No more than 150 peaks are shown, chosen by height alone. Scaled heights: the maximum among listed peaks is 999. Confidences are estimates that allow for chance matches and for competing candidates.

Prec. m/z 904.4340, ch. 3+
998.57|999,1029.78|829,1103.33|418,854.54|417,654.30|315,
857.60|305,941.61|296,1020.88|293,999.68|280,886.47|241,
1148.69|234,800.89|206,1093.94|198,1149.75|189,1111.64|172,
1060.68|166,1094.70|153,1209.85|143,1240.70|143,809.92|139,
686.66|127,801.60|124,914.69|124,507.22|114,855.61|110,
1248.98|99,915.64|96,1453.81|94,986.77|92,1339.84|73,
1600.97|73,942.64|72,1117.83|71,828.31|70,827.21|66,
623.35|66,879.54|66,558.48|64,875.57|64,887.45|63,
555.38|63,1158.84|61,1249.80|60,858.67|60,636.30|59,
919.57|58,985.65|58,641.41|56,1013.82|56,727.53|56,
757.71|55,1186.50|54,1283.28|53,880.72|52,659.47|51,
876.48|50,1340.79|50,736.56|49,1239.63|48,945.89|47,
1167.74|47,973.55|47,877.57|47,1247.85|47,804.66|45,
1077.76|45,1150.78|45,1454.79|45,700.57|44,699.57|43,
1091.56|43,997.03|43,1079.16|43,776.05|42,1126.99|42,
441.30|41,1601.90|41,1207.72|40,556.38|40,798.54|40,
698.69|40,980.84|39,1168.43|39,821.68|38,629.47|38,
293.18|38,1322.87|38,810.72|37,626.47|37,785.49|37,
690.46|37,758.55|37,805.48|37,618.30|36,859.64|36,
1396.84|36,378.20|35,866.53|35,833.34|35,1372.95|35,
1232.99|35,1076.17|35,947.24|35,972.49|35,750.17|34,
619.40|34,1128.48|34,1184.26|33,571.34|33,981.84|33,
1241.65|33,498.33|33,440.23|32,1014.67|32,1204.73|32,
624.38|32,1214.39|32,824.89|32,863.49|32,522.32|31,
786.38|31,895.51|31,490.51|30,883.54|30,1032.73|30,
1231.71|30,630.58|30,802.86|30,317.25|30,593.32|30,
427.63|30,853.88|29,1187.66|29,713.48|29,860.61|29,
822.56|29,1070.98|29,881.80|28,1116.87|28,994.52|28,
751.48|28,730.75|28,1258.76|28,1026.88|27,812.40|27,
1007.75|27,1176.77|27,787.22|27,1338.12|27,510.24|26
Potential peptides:
- DVYEFPENVFVGGFIGSPAMNFFK, 99%
Chemical formula: C130H179N27O35S; Bond coverage: 16 of 23; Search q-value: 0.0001; Species: Bacillus subtilis; Measured neutral mass: 2710.280 Da; Residues the ladder does not order: D1-V2, E7-N8, V11-G12, P18-M20, N21-F22, F23-K24
Annotation:
b3: 378.20
b4: 507.22
y4: 555.38
b5: 654.30
b6: 751.48
b14^2: 800.89
y15^2: 809.92
y7: 854.54
y7 isotope: 855.61
b15^2: 857.60
y8: 941.61
y8 isotope: 942.64
b8: 994.52
y9: 998.57
y9 isotope: 999.68
y19^2: 1029.78
y20^2: 1103.33
y10: 1111.64
b22^2: 1209.85
b10: 1240.70
b10 isotope: 1241.65
y22^2: 1248.98
y11: 1258.76
b12: 1396.84
b13: 1453.81

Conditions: The specimen is from Bacillus subtilis subsp. subtilis str. 168. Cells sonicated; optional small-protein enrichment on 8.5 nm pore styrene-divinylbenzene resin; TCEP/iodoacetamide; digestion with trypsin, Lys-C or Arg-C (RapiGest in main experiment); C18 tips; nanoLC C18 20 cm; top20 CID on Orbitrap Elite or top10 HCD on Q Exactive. Conditions of this sample: strain: 168 trp+; material: cells; extract: trypsin digest; method: LTQ Orbitrap Elite, CID. The protease used was trypsin. Note that fragmentation was by CID. Fragments were measured at unit resolution, so match them within 0.5 m/z.